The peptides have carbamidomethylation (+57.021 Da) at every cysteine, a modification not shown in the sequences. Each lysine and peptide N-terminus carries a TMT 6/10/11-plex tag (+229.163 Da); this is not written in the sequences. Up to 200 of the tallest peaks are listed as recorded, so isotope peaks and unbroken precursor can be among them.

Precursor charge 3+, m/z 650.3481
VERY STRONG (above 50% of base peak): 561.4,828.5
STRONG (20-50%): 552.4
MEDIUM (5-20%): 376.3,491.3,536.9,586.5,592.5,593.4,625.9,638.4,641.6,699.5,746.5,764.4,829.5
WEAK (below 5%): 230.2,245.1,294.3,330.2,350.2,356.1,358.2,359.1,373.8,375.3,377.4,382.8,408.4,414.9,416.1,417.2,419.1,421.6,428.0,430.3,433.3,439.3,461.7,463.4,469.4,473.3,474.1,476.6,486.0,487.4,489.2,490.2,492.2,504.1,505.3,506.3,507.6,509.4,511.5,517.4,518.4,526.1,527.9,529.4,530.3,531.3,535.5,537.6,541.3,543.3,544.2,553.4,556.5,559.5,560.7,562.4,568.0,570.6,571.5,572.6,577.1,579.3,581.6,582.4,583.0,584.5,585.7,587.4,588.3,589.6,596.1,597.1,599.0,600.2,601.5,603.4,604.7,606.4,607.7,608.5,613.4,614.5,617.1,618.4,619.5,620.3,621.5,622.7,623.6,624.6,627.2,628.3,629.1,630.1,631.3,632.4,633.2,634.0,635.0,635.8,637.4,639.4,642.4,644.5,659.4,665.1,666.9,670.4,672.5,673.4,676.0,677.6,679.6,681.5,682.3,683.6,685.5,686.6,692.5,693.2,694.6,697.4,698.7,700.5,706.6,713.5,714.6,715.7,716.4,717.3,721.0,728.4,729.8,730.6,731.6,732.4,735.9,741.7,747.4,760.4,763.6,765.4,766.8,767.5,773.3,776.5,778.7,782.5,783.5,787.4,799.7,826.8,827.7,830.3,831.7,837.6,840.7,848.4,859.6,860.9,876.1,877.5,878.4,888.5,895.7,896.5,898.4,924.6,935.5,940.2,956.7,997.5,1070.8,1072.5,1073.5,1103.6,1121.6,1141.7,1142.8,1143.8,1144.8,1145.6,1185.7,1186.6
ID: EQVLEPM[Oxidation]LN[Deamidated]GTDK
Est. probability: 98%
Molecular formula: C78[13C]8H143N17[15N]2O29S
Monoisotopic mass: 1948.0229 Da
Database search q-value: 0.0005
Protein: DNA topoisomerase 2-beta (TOP2B, Q02880)
Residues: 958-970
Precursor neutral mass: 1948.022 Da
Fragment matches: [(376.3, "y1"), (377.4, "y1 13C"), (430.3, "y6-H2O++"), (439.3, "y6++"), (491.3, "y2"), (492.2, "y2 13C"), (536.9, "b7++"), (552.4, "y8-H2O++"), (561.4, "y8++"), (586.5, "b3"), (587.4, "b3 13C"), (592.5, "y3"), (593.4, "b8++"), (625.9, "y9++"), (632.4, "y4-NH3"), (633.2, "y4-NH3 13C"), (699.5, "b4"), (700.5, "b4 13C"), (746.5, "y5-H2O"), (747.4, "y5-H2O 13C"), (764.4, "y5"), (765.4, "y5 13C"), (828.5, "b5"), (829.5, "b5 13C"), (877.5, "y6"), (878.4, "y6 13C"), (1072.5, "b7"), (1073.5, "b7 13C"), (1185.7, "b8"), (1186.6, "b8 13C")]

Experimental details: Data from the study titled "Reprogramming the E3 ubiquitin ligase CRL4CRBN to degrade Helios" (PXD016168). The material is from Homo sapiens. Recorded for this sample: run type: fraction series; strain: Jurkat; material: cells; health: T-cell acute lymphoblastic leukemia cell line; time: 4 hours; tmt channels: vehicle (DMSO) x3, ALV1 1 µM, ALV2 1 µM; fraction: 24. The proteins underwent trypsin digestion. Spectra from Orbitrap Fusion Lumos, fragmentation method CID. MS2 resolution: low (0.5 m/z tolerance).